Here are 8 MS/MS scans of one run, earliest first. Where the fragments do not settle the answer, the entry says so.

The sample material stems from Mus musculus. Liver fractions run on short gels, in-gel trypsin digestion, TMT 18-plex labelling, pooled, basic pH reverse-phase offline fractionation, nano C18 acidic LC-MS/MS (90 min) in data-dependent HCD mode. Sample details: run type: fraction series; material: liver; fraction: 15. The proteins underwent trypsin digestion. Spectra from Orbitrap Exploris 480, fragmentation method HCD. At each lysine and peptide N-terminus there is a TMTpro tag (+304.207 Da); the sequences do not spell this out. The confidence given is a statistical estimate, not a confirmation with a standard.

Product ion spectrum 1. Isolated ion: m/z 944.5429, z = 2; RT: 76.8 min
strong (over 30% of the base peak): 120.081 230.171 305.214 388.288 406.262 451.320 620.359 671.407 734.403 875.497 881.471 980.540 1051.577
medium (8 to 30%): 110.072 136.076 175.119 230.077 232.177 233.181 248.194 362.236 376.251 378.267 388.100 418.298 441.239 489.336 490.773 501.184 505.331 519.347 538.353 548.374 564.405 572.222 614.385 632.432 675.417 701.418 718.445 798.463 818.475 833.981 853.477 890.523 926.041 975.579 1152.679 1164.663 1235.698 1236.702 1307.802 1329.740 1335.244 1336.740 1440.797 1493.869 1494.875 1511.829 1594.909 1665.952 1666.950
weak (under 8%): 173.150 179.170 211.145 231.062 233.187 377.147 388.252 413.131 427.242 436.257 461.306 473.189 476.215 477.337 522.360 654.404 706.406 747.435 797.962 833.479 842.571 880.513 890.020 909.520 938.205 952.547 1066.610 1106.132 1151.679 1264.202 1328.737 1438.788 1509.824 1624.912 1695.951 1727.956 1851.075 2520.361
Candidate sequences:
- ALWFSVSNDLK, probability 80%
Assigned peaks: immonium F = 120.081 | intact tag = 305.214 | b1 = 376.251 | y1 = 451.320 | b2 = 489.336 | y2 = 564.405 | b3 = 675.417 | y5 = 880.513 | b5 = 909.520 | y7 = 1066.610

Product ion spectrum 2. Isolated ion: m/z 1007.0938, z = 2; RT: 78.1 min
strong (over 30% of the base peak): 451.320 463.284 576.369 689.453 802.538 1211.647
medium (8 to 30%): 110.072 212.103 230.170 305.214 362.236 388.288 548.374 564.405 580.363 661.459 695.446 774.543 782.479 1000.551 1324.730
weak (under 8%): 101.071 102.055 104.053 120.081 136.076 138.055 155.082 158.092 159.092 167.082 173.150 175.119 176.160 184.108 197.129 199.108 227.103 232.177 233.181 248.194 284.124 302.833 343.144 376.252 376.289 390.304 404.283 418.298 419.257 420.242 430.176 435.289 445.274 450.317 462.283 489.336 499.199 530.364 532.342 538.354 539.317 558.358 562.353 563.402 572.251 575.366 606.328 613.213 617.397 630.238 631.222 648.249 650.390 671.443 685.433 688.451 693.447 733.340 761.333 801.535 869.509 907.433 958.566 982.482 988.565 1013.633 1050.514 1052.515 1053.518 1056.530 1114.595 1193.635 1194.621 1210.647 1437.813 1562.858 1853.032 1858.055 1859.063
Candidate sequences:
- GTILLPNMSSMLK, probability 50%
- GTILIPNMSSMLK, probability 50%
Assigned peaks, taking the likeliest candidate: immonium M = 104.053 | internal PN-28 = 184.108 | internal PN = 212.103 | intact tag = 305.214 | internal PNM = 343.144 | b1 = 362.236 | internal PNMS = 430.176 | a2 = 435.289 | b2-18 = 445.274 | y1 = 451.320 | b2 = 463.284 | a3 = 548.374 | b3-18 = 558.358 | y2 = 564.405 | b3 = 576.369 | y8(2+) = 606.328 | internal PNMSSM = 648.249 | a4 = 661.459 | b4-18 = 671.443 | b4 = 689.453 | y3 = 695.446 | a5 = 774.543 | y4 = 782.479 | b5 = 802.538 | y5 = 869.509 | y6 = 1000.551 | b7 = 1013.633 | y7 = 1114.595 | y8-18 = 1193.635 | y8-17 = 1194.621 | y8 = 1211.647 | y9 = 1324.730 | y10 = 1437.813 | b12 = 1562.858

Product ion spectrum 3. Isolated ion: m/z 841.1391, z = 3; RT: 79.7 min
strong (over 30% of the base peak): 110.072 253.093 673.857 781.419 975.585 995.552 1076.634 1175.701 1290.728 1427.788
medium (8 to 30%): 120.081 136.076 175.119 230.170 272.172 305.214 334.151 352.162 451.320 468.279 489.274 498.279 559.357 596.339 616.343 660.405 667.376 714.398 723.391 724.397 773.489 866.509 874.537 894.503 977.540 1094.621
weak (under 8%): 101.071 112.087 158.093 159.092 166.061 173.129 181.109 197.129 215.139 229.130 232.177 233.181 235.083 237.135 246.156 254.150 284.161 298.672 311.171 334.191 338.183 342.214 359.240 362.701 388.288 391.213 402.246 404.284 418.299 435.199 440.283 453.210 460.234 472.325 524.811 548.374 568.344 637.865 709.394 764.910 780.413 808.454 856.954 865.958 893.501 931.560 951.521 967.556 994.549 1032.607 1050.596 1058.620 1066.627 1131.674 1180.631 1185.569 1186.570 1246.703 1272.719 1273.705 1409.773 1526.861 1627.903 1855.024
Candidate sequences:
- YQAGGLTVHDVTTTLTSLLAR, probability 99%
Assigned peaks: immonium Q = 101.071 | immonium H = 110.072 | immonium R-17 = 112.087 | immonium Y = 136.076 | y1-17 = 158.093 | y1 = 175.119 | internal LT-18 = 197.129 | internal LT = 215.139 | y2-17 = 229.130 | internal VH = 237.135 | y2 = 246.156 | internal HD = 253.093 | intact tag = 305.214 | internal TVH = 338.183 | y3-17 = 342.214 | internal VHD = 352.162 | y3 = 359.240 | a1 = 440.283 | internal TVHD = 453.210 | b1 = 468.279 | y4 = 472.325 | y5 = 559.357 | a2 = 568.344 | b2 = 596.339 | b9(2+) = 616.343 | y6 = 660.405 | b3 = 667.376 | b10(2+) = 673.857 | y13(2+) = 714.398 | b11(2+) = 723.391 | b4 = 724.397 | b12-18(2+) = 764.910 | y7 = 773.489 | b5 = 781.419 | b14-18(2+) = 865.958 | a6 = 866.509 | y8 = 874.537 | b6 = 894.503 | a7 = 967.556 | y9 = 975.585 | b7-18 = 977.540 | b7 = 995.552 | y10-18 = 1058.620 | a8 = 1066.627 | y10 = 1076.634 | b8 = 1094.621 | y11 = 1175.701 | y12-18 = 1272.719 | y12-17 = 1273.705 | y12 = 1290.728 | y13-18 = 1409.773 | y13 = 1427.788 | y14 = 1526.861 | y15 = 1627.903 | y18 = 1855.024

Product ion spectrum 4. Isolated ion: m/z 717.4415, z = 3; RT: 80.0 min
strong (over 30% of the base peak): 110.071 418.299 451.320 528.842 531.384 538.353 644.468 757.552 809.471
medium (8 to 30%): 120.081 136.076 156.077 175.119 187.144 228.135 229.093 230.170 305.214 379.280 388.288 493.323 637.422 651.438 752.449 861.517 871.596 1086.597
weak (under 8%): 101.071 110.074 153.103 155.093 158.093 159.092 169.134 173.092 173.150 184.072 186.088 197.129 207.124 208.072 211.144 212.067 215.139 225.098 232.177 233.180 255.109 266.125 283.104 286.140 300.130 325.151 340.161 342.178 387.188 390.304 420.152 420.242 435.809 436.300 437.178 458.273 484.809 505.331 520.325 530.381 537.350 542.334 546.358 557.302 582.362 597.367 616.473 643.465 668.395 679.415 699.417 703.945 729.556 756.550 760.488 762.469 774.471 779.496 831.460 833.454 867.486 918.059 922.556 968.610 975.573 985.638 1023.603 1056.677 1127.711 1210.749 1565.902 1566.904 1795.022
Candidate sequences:
- LLLINNAATLGDVSK, probability 99%
Assigned peaks: internal NA-28 = 158.093 | internal AT = 173.092 | internal NA = 186.088 | internal TL-28 = 187.144 | internal TL-18 = 197.129 | internal TL = 215.139 | internal IN = 228.135 | internal NN = 229.093 | internal LGD = 286.140 | internal NNA = 300.130 | intact tag = 305.214 | internal INN = 342.178 | internal TLGD = 387.188 | a1 = 390.304 | b1 = 418.299 | y1 = 451.320 | b2 = 531.384 | y2 = 538.353 | a3 = 616.473 | y3 = 637.422 | b3 = 644.468 | a4 = 729.556 | y4 = 752.449 | b4 = 757.552 | y5 = 809.471 | b5 = 871.596 | y6 = 922.556 | b6-17 = 968.610 | b6 = 985.638 | y7 = 1023.603 | b7 = 1056.677 | b8 = 1127.711 | b9-18 = 1210.749

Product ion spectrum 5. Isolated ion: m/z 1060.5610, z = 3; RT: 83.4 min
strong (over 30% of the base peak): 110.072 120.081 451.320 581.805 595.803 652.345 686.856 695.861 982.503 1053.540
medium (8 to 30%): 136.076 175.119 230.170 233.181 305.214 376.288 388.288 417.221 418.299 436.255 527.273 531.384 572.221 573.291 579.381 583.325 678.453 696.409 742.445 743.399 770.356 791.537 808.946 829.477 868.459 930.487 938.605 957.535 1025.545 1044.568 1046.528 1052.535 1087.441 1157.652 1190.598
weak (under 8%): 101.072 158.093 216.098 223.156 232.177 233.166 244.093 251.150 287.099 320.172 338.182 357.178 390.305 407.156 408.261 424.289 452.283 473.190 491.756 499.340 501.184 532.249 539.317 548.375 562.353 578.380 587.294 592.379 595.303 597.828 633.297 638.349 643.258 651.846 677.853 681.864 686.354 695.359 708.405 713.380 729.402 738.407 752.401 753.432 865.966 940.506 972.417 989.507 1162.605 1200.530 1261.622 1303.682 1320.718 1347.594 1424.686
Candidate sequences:
- MFLGDNAHLSIINEYLSQSYQK, probability 99%
Assigned peaks: immonium Q = 101.072 | immonium H = 110.072 | immonium F = 120.081 | immonium Y = 136.076 | internal SQ = 216.098 | internal HL-28 = 223.156 | internal NE = 244.093 | internal HL = 251.150 | internal GDN = 287.099 | intact tag = 305.214 | internal HLS-18 = 320.172 | internal HLS = 338.182 | internal INE = 357.178 | internal NEY = 407.156 | a1 = 408.261 | b1 = 436.255 | y1 = 451.320 | y2-17 = 562.353 | y2 = 579.381 | b2 = 583.325 | b8-17(2+) = 587.294 | b8(2+) = 595.803 | b9(2+) = 652.345 | b10-18(2+) = 686.856 | b10(2+) = 695.861 | b3 = 696.409 | y3 = 742.445 | b11-18(2+) = 743.399 | b11(2+) = 752.401 | b4 = 753.432 | b12(2+) = 808.946 | y4 = 829.477 | b13(2+) = 865.966 | b5 = 868.459 | b14(2+) = 930.487 | y5-17 = 940.506 | y5 = 957.535 | b6 = 982.503 | a7 = 1025.545 | y6 = 1044.568 | b7 = 1053.540 | y7 = 1157.652 | a8 = 1162.605 | b8 = 1190.598 | b9 = 1303.682 | y8 = 1320.718

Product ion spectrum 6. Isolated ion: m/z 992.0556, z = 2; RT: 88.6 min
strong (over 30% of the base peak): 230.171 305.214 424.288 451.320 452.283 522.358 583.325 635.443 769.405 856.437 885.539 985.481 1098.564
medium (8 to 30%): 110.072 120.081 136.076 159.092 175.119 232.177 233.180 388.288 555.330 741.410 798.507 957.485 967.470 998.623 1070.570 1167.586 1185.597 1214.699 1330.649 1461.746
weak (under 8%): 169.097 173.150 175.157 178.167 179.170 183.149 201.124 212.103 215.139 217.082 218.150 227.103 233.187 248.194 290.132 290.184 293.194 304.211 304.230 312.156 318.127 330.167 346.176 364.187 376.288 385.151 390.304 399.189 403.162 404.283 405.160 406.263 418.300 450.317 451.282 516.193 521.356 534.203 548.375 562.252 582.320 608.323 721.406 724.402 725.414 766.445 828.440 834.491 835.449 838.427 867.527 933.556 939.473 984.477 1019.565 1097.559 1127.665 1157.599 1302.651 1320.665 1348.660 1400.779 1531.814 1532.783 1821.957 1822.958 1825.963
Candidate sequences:
- FMWSEISYLAK, probability 99%
Assigned peaks: immonium F = 120.081 | immonium Y = 136.076 | immonium W = 159.092 | internal IS = 201.124 | internal SE = 217.082 | internal MW-28 = 290.132 | intact tag = 305.214 | internal SEI-18 = 312.156 | internal MW = 318.127 | internal SEI = 330.167 | internal ISY-18 = 346.176 | internal ISY = 364.187 | internal WSE-18 = 385.151 | internal WSE = 403.162 | internal MWS = 405.160 | a1 = 424.288 | y1 = 451.320 | b1 = 452.283 | y2 = 522.358 | internal MWSE = 534.203 | a2 = 555.330 | b2 = 583.325 | y3 = 635.443 | a3 = 741.410 | b3 = 769.405 | y4 = 798.507 | a4 = 828.440 | b4-18 = 838.427 | b4 = 856.437 | y5-18 = 867.527 | y5 = 885.539 | a5 = 957.485 | b5-18 = 967.470 | b5 = 985.481 | y6 = 998.623 | a6 = 1070.570 | b6 = 1098.564 | y7 = 1127.665 | a7 = 1157.599 | b7-18 = 1167.586 | b7 = 1185.597 | y8 = 1214.699 | a8 = 1320.665 | b8-18 = 1330.649 | b8 = 1348.660 | y9 = 1400.779 | b9 = 1461.746 | y10 = 1531.814 | b10 = 1532.783

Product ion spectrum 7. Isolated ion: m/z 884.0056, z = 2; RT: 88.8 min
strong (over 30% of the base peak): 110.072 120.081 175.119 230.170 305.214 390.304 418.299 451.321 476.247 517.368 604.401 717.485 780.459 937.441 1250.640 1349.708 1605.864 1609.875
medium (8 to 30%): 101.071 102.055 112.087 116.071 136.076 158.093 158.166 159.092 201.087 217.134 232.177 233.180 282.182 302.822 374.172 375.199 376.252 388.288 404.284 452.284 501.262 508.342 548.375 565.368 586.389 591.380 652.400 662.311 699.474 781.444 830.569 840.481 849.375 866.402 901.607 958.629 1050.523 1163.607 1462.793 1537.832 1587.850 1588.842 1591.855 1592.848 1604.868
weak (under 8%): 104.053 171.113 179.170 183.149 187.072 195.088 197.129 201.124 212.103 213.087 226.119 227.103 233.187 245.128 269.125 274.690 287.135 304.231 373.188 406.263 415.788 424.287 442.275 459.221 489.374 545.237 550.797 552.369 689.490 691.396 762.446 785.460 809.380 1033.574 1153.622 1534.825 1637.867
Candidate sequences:
- IVSLLAGFGETAER, probability 99%
Assigned peaks: immonium E = 102.055 | immonium R-17 = 112.087 | immonium F = 120.081 | y1-17 = 158.093 | y1 = 175.119 | internal GE = 187.072 | internal AE = 201.087 | internal SL = 201.124 | y2-17 = 287.135 | intact tag = 305.214 | y3 = 375.199 | a1 = 390.304 | b1 = 418.299 | y4-17 = 459.221 | y4 = 476.247 | a2 = 489.374 | b2 = 517.368 | b3-18 = 586.389 | b3 = 604.401 | y6 = 662.311 | a4 = 689.490 | b4-18 = 699.474 | b4 = 717.485 | y7 = 809.380 | b5 = 830.569 | y8-17 = 849.375 | y8 = 866.402 | b6 = 901.607 | y9 = 937.441 | b7 = 958.629 | y10 = 1050.523 | y11 = 1163.607 | y12 = 1250.640 | y13 = 1349.708

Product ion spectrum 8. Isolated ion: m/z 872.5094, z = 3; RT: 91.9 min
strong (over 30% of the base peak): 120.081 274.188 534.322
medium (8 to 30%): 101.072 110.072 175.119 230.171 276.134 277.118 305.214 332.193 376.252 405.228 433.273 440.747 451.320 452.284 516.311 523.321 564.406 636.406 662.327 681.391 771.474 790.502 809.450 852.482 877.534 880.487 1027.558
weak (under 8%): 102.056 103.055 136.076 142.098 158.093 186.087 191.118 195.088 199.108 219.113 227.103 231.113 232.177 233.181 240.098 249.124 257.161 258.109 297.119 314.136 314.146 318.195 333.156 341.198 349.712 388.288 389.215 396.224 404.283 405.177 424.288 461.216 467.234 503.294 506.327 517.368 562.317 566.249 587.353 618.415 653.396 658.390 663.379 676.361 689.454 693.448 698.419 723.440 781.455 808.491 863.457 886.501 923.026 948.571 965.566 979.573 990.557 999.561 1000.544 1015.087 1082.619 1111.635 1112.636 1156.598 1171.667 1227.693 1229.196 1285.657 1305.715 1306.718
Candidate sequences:
- FAISELFAKNDLAVVDVR, probability 99%
Assigned peaks: immonium E = 102.056 | immonium F = 120.081 | y1-17 = 158.093 | y1 = 175.119 | y2-17 = 257.161 | y2 = 274.188 | intact tag = 305.214 | y3 = 389.215 | a1 = 424.288 | b1 = 452.284 | b2 = 523.321 | y5 = 587.353 | b3 = 636.406 | y6 = 658.390 | b4 = 723.440 | y7 = 771.474 | b9(2+) = 808.491 | b5 = 852.482 | y8 = 886.501 | b11(2+) = 923.026 | b6 = 965.566 | b12(2+) = 979.573 | y15(2+) = 990.557 | y9 = 1000.544 | b13(2+) = 1015.087 | y17(2+) = 1082.619 | b7 = 1112.636 | b16(2+) = 1171.667